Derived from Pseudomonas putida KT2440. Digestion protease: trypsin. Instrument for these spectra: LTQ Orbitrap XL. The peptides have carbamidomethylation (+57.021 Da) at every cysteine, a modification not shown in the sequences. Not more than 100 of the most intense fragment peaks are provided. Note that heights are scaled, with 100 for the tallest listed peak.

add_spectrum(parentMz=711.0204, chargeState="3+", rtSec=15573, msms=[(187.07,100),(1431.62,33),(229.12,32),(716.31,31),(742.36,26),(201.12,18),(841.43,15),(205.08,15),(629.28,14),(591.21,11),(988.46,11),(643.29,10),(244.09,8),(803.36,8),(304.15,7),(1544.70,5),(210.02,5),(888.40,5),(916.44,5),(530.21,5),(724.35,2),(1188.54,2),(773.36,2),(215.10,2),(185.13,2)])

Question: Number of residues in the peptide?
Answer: Length: 20 residues.

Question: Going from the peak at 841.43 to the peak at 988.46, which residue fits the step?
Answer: The separation is 147.03, consistent with methionine (M) with oxidation at residue mass 147.04.

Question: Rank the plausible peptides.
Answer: VDGEDLLVM[+15.9949]AENEILAVVEG
Chance of being right: 90%
Alternatives: VDGEDLLVMSENEILAVVEG, 10%

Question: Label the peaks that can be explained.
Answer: 205.08: y2 +EG, 304.15: y3 +V, 215.10: b2 +VD, 629.28: b6, 742.36: b7 +L, 841.43: b8 +V, 988.46: b9 +M[+15.9949], 1188.54: b11 +AE, 1431.62: b13 +NE, 1544.70: b14 +I, 187.07: y2-H2O, 724.35: b7-H2O, 185.13: int LA, 201.12: int DL-CO, 229.12: int DL, 244.09: int EN

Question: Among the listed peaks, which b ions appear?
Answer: b2, b6, b7, b8, b9, b11, b13 and b14.

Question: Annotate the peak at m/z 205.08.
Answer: The ion y2 gives the peak at m/z 205.08; it corresponds to the last 2 residues (EG), charge 1+.

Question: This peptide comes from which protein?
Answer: Co-chaperonin GroES (groES, Q88N56), residues 78 to 97.